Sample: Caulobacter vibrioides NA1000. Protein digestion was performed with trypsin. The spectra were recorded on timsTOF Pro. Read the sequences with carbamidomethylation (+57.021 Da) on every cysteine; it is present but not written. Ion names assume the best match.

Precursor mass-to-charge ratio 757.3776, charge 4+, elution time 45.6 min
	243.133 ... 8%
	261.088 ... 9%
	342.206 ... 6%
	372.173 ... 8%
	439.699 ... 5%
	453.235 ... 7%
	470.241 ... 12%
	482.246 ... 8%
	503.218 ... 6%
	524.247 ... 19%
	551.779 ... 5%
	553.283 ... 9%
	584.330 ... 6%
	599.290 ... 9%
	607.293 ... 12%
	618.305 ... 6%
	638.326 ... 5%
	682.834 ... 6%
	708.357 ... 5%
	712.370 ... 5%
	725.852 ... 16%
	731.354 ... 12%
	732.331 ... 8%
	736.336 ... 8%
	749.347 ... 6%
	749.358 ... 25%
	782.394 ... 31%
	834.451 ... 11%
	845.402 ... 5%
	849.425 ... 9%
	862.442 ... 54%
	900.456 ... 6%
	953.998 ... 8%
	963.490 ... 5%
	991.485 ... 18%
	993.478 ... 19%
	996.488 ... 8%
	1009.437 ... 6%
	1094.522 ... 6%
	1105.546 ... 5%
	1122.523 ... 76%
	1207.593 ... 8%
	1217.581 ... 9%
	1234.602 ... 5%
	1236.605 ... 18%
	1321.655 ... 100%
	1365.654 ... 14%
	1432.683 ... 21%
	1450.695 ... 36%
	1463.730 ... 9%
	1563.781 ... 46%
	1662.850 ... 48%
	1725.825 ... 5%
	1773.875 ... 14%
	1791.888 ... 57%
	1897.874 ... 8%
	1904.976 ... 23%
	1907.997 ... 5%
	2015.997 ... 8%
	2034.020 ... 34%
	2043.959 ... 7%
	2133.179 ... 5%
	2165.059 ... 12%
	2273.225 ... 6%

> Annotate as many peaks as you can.
607.293 y5, 736.336 y6, 849.425 y7, 996.488 y8, 1321.655 y11, 1450.695 y12, 725.852 y12^2, 1563.781 y13, 782.394 y13^2, 1662.850 y14, 1791.888 y15, 1904.976 y16, 2034.020 y17, 2165.059 y18, 524.247 b5, 749.358 b7, 862.442 b8, 993.478 b9, 1122.523 b10, 618.305 b11^2, 682.834 b12^2, 1463.730 b13, 1432.683 y12-H2O, 1773.875 y15-H2O, 2015.997 y17-H2O, 731.354 b7-H2O, 732.331 b7-NH3, 834.451 a8, 243.133 int(EL), 261.088 int(ME), 372.173 int(ELE), 470.241 int(PQLM), 503.218 int(MELE), 599.290 int(PQLME), 712.370 int(PQLMEL)

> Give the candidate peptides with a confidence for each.
GLDHTPQLMELEVIEPDLFLEHAHDK 99%